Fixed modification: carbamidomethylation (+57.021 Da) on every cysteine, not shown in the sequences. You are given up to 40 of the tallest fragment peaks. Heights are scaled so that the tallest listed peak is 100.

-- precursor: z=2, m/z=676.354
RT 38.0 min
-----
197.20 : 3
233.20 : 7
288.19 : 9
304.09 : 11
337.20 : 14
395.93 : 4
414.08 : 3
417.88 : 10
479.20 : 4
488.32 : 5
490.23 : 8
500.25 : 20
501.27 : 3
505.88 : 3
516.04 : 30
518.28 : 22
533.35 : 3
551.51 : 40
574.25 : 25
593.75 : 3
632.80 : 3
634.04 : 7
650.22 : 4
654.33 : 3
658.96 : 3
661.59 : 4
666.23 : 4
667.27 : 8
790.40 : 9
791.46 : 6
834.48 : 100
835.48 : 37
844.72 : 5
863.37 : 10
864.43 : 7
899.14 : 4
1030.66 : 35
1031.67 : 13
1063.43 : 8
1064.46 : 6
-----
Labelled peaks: 666.23 -> y5; 834.48 -> y7; 417.88 -> y7²⁺; 1030.66 -> y9; 516.04 -> y9²⁺; 551.51 -> y10²⁺; 518.28 -> b5; 233.20 -> b2-H2O; 304.09 -> b3-H2O; 500.25 -> b5-H2O; 490.23 -> a5; 501.27 -> b5-H2O isotope; 835.48 -> y7 isotope; 1031.67 -> y9 isotope
Proposed sequence: YSAPVPAQTYVR [fairly confident]
Mods: none; Monoisotopic mass: 1350.6932 Da; Matched intensity: 68%; Backbone bonds with an ion: 4 of 11; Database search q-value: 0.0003; Species: Mus musculus; Precursor neutral mass: 1350.693 Da

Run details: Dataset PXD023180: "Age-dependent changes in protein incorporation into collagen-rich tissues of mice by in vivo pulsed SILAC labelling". Sample origin: Mus musculus. Protease used: trypsin. The fragmentation method was CID. MS2 resolution: low (0.5 m/z tolerance).